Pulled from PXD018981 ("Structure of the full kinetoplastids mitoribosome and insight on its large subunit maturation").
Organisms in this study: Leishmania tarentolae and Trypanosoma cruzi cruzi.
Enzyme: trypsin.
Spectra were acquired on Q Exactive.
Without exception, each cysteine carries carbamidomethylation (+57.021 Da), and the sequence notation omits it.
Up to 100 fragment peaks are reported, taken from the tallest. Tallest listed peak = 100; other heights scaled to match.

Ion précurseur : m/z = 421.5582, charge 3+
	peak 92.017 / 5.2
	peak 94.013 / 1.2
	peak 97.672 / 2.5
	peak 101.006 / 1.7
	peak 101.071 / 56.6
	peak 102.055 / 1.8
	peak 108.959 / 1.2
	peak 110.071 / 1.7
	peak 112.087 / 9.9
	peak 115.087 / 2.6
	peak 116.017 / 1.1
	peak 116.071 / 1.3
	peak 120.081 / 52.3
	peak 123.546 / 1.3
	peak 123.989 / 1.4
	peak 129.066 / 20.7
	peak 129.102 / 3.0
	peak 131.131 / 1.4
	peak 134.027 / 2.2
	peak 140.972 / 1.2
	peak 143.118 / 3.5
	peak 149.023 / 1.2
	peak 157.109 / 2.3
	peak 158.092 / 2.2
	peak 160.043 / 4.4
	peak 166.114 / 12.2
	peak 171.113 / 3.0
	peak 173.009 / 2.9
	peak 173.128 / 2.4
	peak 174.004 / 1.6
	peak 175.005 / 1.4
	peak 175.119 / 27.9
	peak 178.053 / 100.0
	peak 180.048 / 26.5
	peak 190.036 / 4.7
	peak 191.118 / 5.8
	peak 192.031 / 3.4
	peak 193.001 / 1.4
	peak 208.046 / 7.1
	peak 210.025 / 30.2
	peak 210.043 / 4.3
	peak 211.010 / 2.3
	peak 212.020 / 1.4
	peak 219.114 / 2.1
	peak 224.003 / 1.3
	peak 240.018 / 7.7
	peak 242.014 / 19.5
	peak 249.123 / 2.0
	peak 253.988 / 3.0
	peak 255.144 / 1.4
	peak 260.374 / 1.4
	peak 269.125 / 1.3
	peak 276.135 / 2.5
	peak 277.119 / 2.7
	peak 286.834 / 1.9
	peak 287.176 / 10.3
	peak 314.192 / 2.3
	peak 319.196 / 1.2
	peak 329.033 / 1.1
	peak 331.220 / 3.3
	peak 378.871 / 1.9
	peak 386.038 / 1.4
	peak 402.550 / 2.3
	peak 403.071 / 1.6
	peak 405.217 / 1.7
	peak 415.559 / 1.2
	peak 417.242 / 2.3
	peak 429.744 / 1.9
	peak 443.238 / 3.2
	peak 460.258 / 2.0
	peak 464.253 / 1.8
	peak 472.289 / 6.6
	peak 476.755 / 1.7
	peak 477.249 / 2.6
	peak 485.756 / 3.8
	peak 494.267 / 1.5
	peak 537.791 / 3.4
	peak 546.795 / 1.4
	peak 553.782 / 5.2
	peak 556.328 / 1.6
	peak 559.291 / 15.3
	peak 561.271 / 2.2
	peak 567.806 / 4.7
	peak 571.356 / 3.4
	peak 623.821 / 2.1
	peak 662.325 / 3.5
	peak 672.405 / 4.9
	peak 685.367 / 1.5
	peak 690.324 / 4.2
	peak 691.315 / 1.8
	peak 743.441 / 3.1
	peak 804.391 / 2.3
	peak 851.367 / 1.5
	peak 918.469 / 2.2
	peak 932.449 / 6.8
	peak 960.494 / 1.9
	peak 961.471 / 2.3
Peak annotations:
101.071: a2
102.055: imm. E
112.087: imm. R-NH3
120.081: imm. F
129.066: b2
157.109: y1-H2O
158.092: y1-NH3
166.114: y2++
175.119: y1
276.135: b3
287.176: y4++
314.192: y2-NH3
331.220: y2
378.871: y8+++
402.550: y9+++
415.559: p-H2O+++
443.238: y3-NH3
460.258: y3
485.756: y7-NH3++
494.267: y7++
556.328: y4-NH3
559.291: y8-NH3++
567.806: y8++
662.325: a6
685.367: y5-NH3
690.324: b6
932.449: b8
Candidates: {"GAFERELERR": 0.99}
Chemical formula: C53H87N19O17
Precursor mass error: +0.0 ppm
Cleavages seen: 7 of 9
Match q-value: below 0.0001
Source protein: Uncharacterized protein (LtaPh_3301000, A0A640KPW1)
Position in protein: 83-92
Protein's organism: Leishmania tarentolae
Precursor neutral mass: 1261.653 Da
Order not shown by the fragments: E4-E6